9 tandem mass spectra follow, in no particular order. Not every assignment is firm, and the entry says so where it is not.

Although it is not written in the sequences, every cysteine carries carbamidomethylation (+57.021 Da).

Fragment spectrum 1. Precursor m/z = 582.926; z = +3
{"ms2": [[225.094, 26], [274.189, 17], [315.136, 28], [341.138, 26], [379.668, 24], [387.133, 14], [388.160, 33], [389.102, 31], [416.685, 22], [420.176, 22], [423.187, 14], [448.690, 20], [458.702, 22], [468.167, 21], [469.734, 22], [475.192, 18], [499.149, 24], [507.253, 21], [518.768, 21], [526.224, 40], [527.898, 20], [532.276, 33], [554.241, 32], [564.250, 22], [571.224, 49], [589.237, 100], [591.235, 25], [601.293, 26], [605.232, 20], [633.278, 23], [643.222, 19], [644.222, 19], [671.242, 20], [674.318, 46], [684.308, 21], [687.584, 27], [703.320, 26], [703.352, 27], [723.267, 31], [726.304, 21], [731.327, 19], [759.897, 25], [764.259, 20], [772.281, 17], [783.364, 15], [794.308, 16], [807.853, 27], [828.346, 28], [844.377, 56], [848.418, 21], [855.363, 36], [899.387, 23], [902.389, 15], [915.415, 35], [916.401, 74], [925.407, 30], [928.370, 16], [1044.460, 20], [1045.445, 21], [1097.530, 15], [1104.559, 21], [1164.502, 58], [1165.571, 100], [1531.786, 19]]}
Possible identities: {"SHYSNIEAN[Ammonia-loss]ESEEVR": "about even, 55%"}
Neutral mass: 1745.756 Da
Ion assignments: 274.189 = y2+, 532.276 = y4+, 423.187 = y7++, 916.401 = y8+, 458.702 = y8++, 1045.445 = y9+, 225.094 = b2+, 388.160 = b3+, 475.192 = b4+, 589.237 = b5+, 902.389 = b8+, 601.293 = y5-H2O+, 731.327 = y6-NH3+, 828.346 = y7-NH3+, 899.387 = y8-NH3+, 571.224 = b5-H2O+, 684.308 = b6-H2O+

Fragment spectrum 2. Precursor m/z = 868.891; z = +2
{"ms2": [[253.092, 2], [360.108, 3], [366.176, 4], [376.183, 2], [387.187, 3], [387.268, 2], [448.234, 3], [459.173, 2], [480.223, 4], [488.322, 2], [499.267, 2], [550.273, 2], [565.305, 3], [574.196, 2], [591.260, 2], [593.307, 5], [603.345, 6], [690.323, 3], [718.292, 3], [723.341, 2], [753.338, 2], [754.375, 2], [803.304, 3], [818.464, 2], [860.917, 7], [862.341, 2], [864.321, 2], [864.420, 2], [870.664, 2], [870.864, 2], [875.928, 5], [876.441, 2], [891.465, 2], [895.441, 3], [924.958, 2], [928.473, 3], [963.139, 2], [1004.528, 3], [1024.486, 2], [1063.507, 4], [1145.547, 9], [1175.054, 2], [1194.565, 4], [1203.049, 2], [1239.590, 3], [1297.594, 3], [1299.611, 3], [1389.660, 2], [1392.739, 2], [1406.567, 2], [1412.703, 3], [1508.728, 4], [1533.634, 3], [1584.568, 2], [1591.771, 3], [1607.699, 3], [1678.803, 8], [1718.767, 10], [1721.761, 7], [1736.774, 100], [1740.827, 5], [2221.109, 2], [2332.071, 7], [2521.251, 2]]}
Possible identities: {"EYFSWEGTFQHVGK + a sodium ion in place of a proton (+21.982 Da) (site open)": "about even, 40%"}
Neutral mass: 1735.767 Da
Ion assignments: 1024.486 = y9+, 1297.594 = y11+, 1607.699 = y13+, 864.321 = b6+, 1533.634 = b12+, 1736.774 = parent+

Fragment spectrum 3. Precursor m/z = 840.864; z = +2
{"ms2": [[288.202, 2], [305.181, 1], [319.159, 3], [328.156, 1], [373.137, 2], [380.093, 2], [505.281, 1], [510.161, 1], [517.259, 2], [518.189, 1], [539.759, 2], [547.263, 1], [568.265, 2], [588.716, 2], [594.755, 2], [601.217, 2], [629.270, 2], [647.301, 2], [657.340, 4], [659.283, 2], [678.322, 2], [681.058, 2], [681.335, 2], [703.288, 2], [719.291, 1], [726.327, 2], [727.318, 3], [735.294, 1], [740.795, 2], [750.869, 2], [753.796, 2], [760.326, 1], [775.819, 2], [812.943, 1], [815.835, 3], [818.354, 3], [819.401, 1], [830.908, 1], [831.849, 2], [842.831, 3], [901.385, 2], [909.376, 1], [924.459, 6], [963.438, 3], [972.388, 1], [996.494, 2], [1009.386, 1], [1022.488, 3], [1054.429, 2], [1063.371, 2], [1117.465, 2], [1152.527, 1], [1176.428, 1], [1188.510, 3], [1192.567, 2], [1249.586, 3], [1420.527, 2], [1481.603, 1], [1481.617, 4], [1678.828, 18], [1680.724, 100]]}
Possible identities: {"TVYEADTSEEQTTGK with a sodium ion in place of a proton (+21.982 Da); the site is not settled": "about even, 40%"}
Neutral mass: 1679.713 Da
Ion assignments: 305.181 = y3+, 1117.465 = y10+, 1188.510 = y11+, 594.755 = y11++, 659.283 = y12++, 740.795 = y13++, 517.259 = y5-NH3+, 963.438 = y9-NH3+, 831.849 = parent-H2O++, 1680.724 = parent+

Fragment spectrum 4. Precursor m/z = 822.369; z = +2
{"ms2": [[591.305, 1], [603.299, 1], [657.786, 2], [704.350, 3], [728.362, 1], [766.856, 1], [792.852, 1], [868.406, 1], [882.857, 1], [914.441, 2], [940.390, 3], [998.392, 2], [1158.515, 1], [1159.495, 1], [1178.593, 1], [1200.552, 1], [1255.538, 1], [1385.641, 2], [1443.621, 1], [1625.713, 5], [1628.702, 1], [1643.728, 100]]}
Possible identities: {"SLEDALSSDTSGHFR, carrying a sodium ion in place of a proton (+21.982 Da) at an undetermined site": "about even, 40%"}
Neutral mass: 1642.723 Da
Ion assignments: 603.299 = y5+, 704.350 = y6+, 1443.621 = y13+, 940.390 = b9+, 1643.728 = parent+

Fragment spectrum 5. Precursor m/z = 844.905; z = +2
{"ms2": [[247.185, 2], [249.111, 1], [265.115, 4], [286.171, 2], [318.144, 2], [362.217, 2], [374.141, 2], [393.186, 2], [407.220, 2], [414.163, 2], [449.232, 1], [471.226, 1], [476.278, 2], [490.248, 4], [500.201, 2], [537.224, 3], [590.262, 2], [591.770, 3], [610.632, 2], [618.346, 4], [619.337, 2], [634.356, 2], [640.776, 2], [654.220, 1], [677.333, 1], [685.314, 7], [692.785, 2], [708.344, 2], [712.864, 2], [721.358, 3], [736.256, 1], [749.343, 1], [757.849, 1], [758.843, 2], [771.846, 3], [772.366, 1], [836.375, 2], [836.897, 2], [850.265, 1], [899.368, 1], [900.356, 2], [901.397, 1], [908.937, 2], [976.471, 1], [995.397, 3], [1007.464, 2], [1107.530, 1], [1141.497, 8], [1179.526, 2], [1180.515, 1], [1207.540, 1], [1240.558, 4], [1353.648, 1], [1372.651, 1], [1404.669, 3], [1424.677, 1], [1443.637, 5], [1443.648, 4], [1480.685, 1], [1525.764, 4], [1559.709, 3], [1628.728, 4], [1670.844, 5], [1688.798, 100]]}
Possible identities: {"YTALVDQEEKEDVK + a sodium ion in place of a proton (+21.982 Da) (site open)": "highly likely, 90%"}
Neutral mass: 1687.795 Da
Ion assignments: 490.248 = y4+, 618.346 = y5+, 1141.497 = y9+, 1240.558 = y10+, 1353.648 = y11+, 677.333 = y11++, 1424.677 = y12+, 1525.764 = y13+, 265.115 = b2+, 449.232 = b4+, 1443.637 = b12+, 771.846 = b13++, 318.144 = b3-H2O+, 591.770 = b10-NH3++, 836.375 = parent-NH3++, 1688.798 = parent+

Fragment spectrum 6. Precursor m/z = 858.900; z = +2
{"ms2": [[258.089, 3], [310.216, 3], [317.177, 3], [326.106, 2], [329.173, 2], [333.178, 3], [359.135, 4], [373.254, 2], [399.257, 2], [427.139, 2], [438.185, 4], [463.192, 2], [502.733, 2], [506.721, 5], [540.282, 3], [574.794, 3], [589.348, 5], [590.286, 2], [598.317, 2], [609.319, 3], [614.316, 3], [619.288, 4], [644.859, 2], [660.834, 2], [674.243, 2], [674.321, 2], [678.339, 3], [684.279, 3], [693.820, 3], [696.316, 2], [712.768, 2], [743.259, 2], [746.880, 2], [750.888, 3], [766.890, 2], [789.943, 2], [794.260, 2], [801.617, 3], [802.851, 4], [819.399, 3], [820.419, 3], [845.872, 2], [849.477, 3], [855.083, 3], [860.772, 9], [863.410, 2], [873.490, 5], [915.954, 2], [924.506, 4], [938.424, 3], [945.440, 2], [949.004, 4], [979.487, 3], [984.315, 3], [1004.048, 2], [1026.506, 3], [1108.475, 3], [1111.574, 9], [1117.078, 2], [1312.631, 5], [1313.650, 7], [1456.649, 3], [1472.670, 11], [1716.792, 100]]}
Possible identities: {"LMCPQEIVDYIADK and a sodium ion in place of a proton (+21.982 Da), position not fixed by the fragments": "about even, 40%"}
Neutral mass: 1715.785 Da
Ion assignments: 333.178 = y3+, 609.319 = y5+, 1312.631 = y11+, 1472.670 = y12+, 1108.475 = b9+, 1716.792 = parent+

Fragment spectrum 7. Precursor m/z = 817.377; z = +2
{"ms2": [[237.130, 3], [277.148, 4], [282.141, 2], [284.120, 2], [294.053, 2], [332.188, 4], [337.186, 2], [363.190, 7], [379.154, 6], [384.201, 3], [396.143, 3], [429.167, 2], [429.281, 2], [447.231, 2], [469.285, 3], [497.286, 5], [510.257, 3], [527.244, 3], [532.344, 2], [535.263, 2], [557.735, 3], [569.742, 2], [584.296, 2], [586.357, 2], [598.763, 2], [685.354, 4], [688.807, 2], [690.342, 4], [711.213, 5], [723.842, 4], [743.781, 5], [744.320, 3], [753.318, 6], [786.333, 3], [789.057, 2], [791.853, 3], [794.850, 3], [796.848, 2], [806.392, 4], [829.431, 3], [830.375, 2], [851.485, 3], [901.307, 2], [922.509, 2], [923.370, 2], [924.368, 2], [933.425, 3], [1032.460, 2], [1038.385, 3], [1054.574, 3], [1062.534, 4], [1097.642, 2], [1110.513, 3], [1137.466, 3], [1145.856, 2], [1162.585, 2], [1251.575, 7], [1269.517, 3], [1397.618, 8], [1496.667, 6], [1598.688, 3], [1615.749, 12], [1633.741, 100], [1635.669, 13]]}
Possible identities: {"HVFIVDDFESFEK plus a sodium ion in place of a proton (+21.982 Da), site not determined": "about even, 40%"}
Neutral mass: 1632.739 Da
Ion assignments: 510.257 = y4+, 923.370 = y7+, 1038.385 = y8+, 1137.466 = y9+, 1397.618 = y11+, 1496.667 = y12+, 237.130 = b2+, 384.201 = b3+, 497.286 = b4+, 744.320 = b12++, 830.375 = b7-H2O+, 1633.741 = parent+, 924.368 = y7+ M+1

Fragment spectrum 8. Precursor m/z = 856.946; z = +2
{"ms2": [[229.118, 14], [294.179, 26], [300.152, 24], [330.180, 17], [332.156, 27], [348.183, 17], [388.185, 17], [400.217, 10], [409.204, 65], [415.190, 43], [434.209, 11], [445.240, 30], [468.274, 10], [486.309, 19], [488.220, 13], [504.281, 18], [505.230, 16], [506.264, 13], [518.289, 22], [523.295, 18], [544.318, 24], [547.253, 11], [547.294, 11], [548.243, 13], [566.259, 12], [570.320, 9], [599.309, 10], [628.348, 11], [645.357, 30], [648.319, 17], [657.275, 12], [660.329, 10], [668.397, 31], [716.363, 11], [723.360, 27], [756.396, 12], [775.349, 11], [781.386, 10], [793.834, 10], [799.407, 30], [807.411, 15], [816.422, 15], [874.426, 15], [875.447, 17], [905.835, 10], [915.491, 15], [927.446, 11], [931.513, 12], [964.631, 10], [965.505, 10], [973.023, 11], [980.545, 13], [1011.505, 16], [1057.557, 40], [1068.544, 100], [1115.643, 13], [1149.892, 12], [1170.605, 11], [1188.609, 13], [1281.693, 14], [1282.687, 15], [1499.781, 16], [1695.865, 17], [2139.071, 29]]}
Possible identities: no confident match
Neutral mass: 1711.877 Da

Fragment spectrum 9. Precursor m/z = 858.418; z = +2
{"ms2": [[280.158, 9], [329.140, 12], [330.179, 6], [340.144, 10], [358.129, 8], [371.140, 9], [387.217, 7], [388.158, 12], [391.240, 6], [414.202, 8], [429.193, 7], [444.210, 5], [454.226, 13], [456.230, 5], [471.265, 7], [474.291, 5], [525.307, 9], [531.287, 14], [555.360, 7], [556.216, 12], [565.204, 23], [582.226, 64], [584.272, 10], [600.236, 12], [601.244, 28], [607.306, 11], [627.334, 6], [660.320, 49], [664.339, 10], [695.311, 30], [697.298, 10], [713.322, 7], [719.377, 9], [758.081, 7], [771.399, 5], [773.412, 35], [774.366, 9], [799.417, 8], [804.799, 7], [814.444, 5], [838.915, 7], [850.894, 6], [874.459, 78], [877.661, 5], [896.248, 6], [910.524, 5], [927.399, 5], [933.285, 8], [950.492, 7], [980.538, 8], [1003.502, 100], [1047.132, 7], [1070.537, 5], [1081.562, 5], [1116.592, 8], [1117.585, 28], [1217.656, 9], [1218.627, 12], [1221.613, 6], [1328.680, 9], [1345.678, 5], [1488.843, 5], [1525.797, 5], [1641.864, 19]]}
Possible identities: {"CVQQ[Ammonia-loss]TIETIEENIR": "about even, 40%", "CVQ[Ammonia-loss]QTIETIEENIR": "less likely, 30%"}
Same sequence; the site is what is uncertain.
Neutral mass: 1714.821 Da
Ion assignments (top candidate): 531.287 = y4+, 660.320 = y5+, 773.412 = y6+, 874.459 = y7+, 1003.502 = y8+, 1116.592 = y9+, 1217.656 = y10+, 1328.680 = y11+, 388.158 = b3+, 600.236 = b5+, 713.322 = b6+, 371.140 = b3-NH3+, 582.226 = b5-H2O+, 695.311 = b6-H2O+, 454.226 = internal-QQ[Ammonia-loss]TI

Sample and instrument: Sampled organism(s): Mus musculus. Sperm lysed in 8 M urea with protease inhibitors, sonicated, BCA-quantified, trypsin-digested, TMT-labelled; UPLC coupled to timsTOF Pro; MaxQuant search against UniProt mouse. Digestion: trypsin. Acquisition was done on timsTOF Pro. Where isotope peaks gave a fragment's charge, it was converted to its singly charged m/z.